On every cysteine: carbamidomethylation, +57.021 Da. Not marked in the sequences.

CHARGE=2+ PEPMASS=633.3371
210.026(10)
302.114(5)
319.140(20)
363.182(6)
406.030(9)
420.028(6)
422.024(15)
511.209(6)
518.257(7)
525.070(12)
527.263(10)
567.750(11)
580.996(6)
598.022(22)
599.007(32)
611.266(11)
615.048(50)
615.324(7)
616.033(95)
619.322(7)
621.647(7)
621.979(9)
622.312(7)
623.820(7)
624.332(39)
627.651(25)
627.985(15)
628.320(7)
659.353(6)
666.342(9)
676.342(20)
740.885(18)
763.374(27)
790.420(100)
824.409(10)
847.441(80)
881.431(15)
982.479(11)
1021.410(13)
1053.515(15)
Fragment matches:
* 363.18 = y3 +GMR
* 666.34 = y6 +GFV
* 824.41 = y8 +GT
* 881.43 = y9 +G
* 982.48 = y10 +T
* 1053.52 = y11 +A
* 527.26 = y11²⁺
* 518.26 = y11-H2O²⁺
* 624.33 = precursor-H2O²⁺
Peptide matches:
1. VLATGGTGFVGMR [confident]
Calculated monoisotopic mass: 1264.6598 Da
Matched intensity: 15%
Bond coverage: 6 of 12
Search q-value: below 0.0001
Order not fixed by the main ion series: V1-L2, G6-T7, G8-V10, G11-R13

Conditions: Organism of origin: Staphylococcus aureus. The digest was prepared with trypsin. Acquisition: CID on LTQ Orbitrap.